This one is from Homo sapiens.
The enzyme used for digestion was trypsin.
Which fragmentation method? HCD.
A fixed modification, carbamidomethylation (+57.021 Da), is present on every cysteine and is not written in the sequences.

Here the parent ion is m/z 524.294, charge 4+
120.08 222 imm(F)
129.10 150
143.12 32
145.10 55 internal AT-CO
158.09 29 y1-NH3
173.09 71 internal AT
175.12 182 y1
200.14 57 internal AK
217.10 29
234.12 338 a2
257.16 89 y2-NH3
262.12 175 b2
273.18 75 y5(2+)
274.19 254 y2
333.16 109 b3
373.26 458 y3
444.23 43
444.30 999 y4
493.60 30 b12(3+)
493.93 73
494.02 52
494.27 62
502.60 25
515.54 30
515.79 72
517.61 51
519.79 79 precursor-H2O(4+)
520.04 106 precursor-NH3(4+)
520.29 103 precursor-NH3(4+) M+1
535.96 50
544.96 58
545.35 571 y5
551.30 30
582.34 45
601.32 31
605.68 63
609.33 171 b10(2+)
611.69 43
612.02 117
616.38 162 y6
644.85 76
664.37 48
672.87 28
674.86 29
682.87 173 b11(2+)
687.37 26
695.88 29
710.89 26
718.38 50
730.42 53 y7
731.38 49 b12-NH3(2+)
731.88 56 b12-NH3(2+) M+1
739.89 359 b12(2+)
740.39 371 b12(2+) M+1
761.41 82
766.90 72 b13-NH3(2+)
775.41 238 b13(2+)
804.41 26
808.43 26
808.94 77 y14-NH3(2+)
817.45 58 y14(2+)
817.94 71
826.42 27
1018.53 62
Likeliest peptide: NFAKSKWRQAFNATAVVR
Certainty: high, 99%
Modifications: none
Formula: C95H148N30O24
Matched intensity: 78%
Source protein: Calcium/calmodulin-dependent protein kinase type 1D (CAMK1D, Q8IU85)
Residues: 300-317
Measured neutral mass: 2093.147 Da